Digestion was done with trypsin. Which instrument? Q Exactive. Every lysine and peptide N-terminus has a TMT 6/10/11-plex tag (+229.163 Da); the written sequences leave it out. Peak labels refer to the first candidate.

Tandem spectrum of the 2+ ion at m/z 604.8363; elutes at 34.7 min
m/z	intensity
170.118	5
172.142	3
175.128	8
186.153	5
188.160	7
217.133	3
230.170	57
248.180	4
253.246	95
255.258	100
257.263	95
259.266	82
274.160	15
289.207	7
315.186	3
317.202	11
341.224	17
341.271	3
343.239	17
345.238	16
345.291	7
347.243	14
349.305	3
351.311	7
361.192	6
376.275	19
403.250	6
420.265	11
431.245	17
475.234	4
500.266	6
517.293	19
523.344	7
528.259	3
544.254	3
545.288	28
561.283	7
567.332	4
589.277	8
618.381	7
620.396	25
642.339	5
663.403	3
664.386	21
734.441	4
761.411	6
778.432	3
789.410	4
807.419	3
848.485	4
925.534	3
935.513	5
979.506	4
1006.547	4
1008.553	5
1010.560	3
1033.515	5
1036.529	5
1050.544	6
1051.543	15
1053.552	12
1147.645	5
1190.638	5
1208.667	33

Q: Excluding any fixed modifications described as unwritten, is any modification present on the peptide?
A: None to report.

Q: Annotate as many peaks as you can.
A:
| m/z | ion |
|---|---|
| 376.275 | y1 +K |
| 664.386 | y4 +NSS |
| 778.432 | y5 +N |
| 317.202 | b1 +S |
| 431.245 | b2 +N |
| 545.288 | b3 +N |
| 528.259 | b3-NH3 |
| 289.207 | a1 |
| 403.250 | a2 |
| 517.293 | a3 |
| 1208.667 | precursor |
| 230.170 | whole tag |

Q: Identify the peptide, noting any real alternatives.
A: SNNNSSK (prob. 0.90)

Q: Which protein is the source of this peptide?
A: Formin-like protein (KIW84_058023, A0A9D4X7M2, Pisum sativum), residues 257 to 263 (other genes whose proteins hold it: 2).